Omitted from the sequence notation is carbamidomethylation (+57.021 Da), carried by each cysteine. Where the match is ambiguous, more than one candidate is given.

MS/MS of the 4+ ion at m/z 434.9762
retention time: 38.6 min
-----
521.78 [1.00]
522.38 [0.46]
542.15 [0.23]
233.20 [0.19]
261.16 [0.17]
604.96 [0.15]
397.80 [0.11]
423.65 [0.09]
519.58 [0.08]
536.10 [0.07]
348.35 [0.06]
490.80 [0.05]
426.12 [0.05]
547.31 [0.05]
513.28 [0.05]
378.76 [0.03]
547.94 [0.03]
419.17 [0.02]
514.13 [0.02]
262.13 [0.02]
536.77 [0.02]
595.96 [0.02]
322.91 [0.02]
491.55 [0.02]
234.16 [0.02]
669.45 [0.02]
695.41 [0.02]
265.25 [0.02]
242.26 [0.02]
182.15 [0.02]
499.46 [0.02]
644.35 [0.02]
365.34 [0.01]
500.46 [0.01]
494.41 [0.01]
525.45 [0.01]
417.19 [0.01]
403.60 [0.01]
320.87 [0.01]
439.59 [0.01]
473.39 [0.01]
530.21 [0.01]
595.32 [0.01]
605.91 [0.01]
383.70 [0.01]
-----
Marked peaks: b6++ 322.91, y10-H2O+++ 397.80, y8++ 490.80, b14+++ 519.58, y14+++ 542.15, y9++ 547.31, y10-H2O++ 595.96, y10++ 604.96
Top hit: IKSAEDLDKLRNDGY (almost certain, 99%)
Elemental formula: C74H121N21O27; Matched intensity: 22%; Bonds covered: 5 of 14; Precursor neutral mass: 1735.876 Da

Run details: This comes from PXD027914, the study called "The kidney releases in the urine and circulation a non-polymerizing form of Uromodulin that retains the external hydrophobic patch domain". The sample under study is from Homo sapiens. The sample: method: Orbitrap Fusion Lumos, chymotrypsin digest, CID. The enzyme used for digestion was chymotrypsin. Fragmented by CID. The fragment scans are low resolution (about ±0.5 m/z).